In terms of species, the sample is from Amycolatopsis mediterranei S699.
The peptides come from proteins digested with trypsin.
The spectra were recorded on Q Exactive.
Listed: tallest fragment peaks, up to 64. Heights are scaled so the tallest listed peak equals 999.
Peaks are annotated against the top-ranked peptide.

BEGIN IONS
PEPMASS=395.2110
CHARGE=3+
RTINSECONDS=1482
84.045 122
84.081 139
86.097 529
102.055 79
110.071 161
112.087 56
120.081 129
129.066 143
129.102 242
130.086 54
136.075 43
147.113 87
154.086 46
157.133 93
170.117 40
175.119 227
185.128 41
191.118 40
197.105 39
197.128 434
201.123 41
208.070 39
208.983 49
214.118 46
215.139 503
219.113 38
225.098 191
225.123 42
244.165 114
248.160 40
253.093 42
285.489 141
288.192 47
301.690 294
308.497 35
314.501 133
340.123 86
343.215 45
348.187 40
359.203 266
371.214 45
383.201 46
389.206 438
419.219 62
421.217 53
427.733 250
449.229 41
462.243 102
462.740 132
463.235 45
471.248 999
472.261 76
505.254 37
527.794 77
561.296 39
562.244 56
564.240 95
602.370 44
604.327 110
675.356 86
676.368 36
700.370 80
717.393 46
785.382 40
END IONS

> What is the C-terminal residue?
That is arginine (R).

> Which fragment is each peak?
mz,ion
84.05,immonium E-H2O
86.10,immonium L/I
102.06,a1
110.07,immonium H
112.09,immonium R-NH3
175.12,y1
201.12,internal-IS
215.14,a2
225.10,internal-SH
225.12,b2-H2O
253.09,internal-HD
285.49,y7³⁺
301.69,y5²⁺
314.50,y8³⁺
340.12,internal-SHD
359.20,y6²⁺
371.21,y3-NH3
389.21,precursor-H2O³⁺
419.22,y7-NH3²⁺
427.73,y7²⁺
462.24,y8-H2O²⁺
462.74,y8-NH3²⁺
471.25,y8²⁺
472.26,y4-NH3
505.25,b9²⁺
527.79,y9²⁺
564.24,b5-H2O
602.37,y5
700.37,y6-NH3
717.39,y6

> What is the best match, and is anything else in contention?
1. EISHDLTGRR - 99%